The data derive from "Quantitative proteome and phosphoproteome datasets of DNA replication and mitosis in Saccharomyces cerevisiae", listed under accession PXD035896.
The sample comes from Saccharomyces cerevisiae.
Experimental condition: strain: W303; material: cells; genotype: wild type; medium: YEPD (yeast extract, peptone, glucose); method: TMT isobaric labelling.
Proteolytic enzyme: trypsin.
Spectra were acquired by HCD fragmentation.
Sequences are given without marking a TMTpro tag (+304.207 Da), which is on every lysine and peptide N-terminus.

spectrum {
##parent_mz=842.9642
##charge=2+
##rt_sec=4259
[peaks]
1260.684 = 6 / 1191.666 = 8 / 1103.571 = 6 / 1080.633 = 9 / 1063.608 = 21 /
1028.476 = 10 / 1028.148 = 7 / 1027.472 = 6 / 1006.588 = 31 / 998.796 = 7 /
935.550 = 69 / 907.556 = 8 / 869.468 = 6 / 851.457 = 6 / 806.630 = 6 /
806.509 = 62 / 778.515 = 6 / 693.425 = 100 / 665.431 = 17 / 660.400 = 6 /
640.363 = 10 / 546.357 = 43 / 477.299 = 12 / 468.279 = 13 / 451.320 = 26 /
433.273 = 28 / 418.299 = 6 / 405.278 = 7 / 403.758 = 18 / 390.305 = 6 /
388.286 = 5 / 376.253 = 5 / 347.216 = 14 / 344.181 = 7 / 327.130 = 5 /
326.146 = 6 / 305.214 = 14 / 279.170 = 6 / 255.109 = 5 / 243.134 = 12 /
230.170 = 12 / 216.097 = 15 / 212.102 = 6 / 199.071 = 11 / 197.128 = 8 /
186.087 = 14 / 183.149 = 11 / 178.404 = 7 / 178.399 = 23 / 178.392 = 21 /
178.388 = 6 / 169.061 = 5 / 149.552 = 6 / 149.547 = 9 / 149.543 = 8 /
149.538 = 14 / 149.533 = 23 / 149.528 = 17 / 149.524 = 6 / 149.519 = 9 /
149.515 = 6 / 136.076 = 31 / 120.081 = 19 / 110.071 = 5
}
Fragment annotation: 120.081 immonium F; 186.087 internal GQ; 216.097 internal QS; 243.134 internal IE; 279.170 y(2)+; 305.214 tag ion; 405.278 a(1)+; 433.273 b(1)+; 546.357 b(2)+; 665.431 a(3)+; 693.425 b(3)+; 778.515 a(4)+; 806.509 b(4)+; 907.556 a(5)+; 935.550 b(5)+; 1006.588 b(6)+; 1063.608 b(7)+; 1191.666 b(8)+; 1260.684 b(9)-H2O+
Top candidate: QLFIEAGQSQLF [very high, 99%]
Monoisotopic mass: 1683.9157 Da
Bond coverage: 9 of 11
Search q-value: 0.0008
Protein match: UDP-N-acetylglucosamine pyrophosphorylase (QRI1, P43123)
Protein positions: 6-17
Order not shown by the fragments: S9-Q10, L11-F12